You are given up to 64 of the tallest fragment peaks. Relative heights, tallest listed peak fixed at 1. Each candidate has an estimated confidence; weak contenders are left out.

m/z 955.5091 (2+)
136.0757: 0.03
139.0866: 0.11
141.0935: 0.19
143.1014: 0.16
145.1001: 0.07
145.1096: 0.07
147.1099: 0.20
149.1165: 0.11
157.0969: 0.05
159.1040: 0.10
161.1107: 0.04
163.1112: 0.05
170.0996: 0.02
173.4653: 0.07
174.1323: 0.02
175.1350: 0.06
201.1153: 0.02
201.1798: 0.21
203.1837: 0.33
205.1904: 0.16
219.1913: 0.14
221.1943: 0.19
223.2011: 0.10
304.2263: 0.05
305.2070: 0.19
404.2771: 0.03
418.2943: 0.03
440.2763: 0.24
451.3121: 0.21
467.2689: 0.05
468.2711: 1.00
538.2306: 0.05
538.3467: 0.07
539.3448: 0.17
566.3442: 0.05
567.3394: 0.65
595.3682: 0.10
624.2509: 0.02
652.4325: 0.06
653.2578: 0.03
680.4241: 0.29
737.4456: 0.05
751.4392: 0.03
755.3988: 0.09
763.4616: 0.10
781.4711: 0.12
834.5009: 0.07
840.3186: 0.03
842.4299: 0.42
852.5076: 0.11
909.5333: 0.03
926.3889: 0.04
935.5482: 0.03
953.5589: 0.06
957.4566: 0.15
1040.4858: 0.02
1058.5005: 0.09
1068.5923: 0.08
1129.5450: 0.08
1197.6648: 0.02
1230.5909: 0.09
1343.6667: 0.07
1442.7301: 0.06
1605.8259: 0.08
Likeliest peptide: [iTRAQ8plex]-YVITATN[Deamidated]SC[Carbamidomethyl]GSK[iTRAQ8plex]
Confidence: 99%
Formula: C68[13C]14H136N20[15N]2O27S
Calculated mass: 1909.0076 Da
Matched intensity: 58%
Identified fragments: 136.0757 = imm. Y | 440.2763 = a1 | 451.3121 = y1 | 468.2711 = b1 | 538.3467 = y2 | 539.3448 = a2 | 567.3394 = b2 | 595.3682 = y3 | 652.4325 = a3 | 680.4241 = b3 | 755.3988 = y4 | 763.4616 = b4-H2O | 781.4711 = b4 | 834.5009 = b5-H2O | 842.4299 = y5 | 852.5076 = b5 | 935.5482 = b6-H2O | 953.5589 = b6 | 957.4566 = y6 | 1040.4858 = y7-H2O | 1058.5005 = y7 | 1068.5923 = b7 | 1129.5450 = y8 | 1230.5909 = y9 | 1343.6667 = y10 | 1442.7301 = y11

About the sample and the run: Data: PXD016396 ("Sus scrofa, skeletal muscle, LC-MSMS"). Source organism: Sus scrofa domesticus. Sample details: run type: fraction series; strain: Duroc x Landrace x Large White crossbred; material: longissimus dorsi skeletal muscle; multiplexed diets: control (1.31% lysine), lysine deficiency (0.83% lysine), lysine rescue, pooled reference; fraction: 12. The peptides result from digestion with trypsin. Instrument = Orbitrap Fusion; fragmentation = HCD.